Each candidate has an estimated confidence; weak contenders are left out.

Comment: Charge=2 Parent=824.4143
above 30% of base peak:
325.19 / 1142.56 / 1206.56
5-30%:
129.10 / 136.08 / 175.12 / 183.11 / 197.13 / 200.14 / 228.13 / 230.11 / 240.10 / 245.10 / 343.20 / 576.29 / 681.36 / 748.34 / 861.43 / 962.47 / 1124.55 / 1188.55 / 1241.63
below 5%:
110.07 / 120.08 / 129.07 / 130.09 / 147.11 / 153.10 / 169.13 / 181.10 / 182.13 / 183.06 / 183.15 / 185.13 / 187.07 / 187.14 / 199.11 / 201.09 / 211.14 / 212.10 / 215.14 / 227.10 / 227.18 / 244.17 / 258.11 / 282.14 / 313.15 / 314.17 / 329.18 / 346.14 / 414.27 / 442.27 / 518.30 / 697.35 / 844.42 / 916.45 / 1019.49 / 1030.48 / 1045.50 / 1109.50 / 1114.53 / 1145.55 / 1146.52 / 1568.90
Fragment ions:
175.12,y1 +R
576.29,y5
748.34,y7 +GD
861.43,y8 +L
962.47,y9 +T
1109.50,y10 +M(+15.99)
1206.56,y11 +P
215.14,b2 +LT
343.20,b3 +Q
442.27,b4 +V
1045.50,y10-CH4SO
1142.56,y11-CH4SO
1188.55,y11-H2O
1241.63,y12-CH4SO
197.13,b2-H2O
325.19,b3-H2O
187.14,a2
414.27,a4
129.07,internal AG
200.14,internal QV-CO
212.10,internal TQ-H2O
228.13,internal QV
230.11,internal TQ
245.10,internal PM(+15.99)
329.18,internal TQV
346.14,internal PM(+15.99)T
First choice: LTQVPM(+15.99)TLGDC(+57.02)AGLR
Certainty: very strong
Molecular formula: C68H118N20O23S2 | Calculated mass: 1646.8120 Da | Explained intensity: 74% | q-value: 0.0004 | Measured neutral mass: 1646.814 Da

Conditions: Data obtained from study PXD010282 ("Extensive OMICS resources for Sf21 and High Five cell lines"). Species listed for the study: Spodoptera frugiperda and Trichoplusia ni. Recorded for this sample: strain: Sf21; material: cells; extract: tryptic peptides, high pH reversed-phase prefractionated; method: MaxQuant Andromeda peak list, HCD FTMS. Peptides were produced with trypsin as the protease. Charge deconvolution was applied to those fragments whose charge was readable.